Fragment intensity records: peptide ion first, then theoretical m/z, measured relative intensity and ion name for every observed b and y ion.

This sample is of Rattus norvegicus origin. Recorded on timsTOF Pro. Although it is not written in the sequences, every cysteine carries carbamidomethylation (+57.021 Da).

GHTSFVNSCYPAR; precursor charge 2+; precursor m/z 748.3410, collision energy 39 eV
296.135	32	b_3
343.209	51	y_3
383.167	68	b_4
530.236	77	b_5
629.304	78	b_6
666.303	57	y_5
743.347	100	b_7
753.335	45	y_6
867.378	49	y_7
966.446	82	y_8
1113.515	51	y_9
1153.473	39	b_10
1200.547	60	y_10
1301.594	45	y_11

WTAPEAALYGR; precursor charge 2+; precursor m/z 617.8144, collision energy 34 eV
359.171	21	b_3
395.204	15	y_3
508.288	20	y_4
579.325	31	y_5
585.267	7	b_5
650.362	23	y_6
779.405	18	y_7
840.425	13	b_8
876.457	100	y_8
947.495	45	y_9
1048.542	20	y_10

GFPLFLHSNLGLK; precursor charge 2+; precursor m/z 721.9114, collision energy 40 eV
317.218	59	y_3
430.302	100	y_4
544.345	39	y_5
562.302	73	b_5
631.377	96	y_6
768.436	52	y_7
881.520	51	y_8
899.477	38	b_8
1141.673	41	y_10
1183.626	18	b_11

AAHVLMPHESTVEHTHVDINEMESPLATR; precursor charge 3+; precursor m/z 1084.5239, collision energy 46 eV
276.167	100	y_2
280.140	75	b_3
379.209	46	b_4
492.293	65	b_5
557.341	42	y_5
623.333	91	b_6
644.373	28	y_6
820.896	57	b_15 2+
925.447	39	y_16 2+
1053.015	63	b_19 2+
1090.026	62	y_19 2+
1147.541	49	y_10
1315.119	43	y_23 2+
1380.639	47	y_24 2+
1437.182	32	y_25 2+

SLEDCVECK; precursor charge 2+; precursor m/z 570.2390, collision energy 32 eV
307.143	83	y_2
436.186	84	y_3
535.254	55	y_4
695.285	49	y_5
810.312	100	y_6
833.335	55	b_7
939.355	45	y_7
1052.439	42	y_8

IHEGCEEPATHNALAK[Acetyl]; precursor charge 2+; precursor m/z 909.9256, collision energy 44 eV
251.150	64	b_2
260.160	55	y_2
373.245	80	y_3
380.193	39	b_3
437.214	71	b_4
444.282	30	y_4
558.325	41	y_5
597.245	45	b_5
695.383	50	y_6
726.288	100	b_6
796.431	22	y_7
855.330	39	b_7
964.521	30	y_9
1023.420	24	b_9
1093.564	17	y_10
1124.468	20	b_10
1222.606	38	y_11
1261.527	7	b_11
1375.570	20	b_12
1439.658	30	y_13
1446.607	19	b_13
1568.701	33	y_14

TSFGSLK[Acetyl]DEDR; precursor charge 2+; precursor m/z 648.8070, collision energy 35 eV
290.146	46	y_2
393.177	42	b_4
419.188	22	y_3
480.209	9	b_5
534.215	82	y_4
593.293	26	b_6
704.321	85	y_5
763.398	17	b_7
817.405	51	y_6
878.425	12	b_8
904.437	57	y_7
961.458	100	y_8
1108.527	19	y_9
1195.559	6	y_10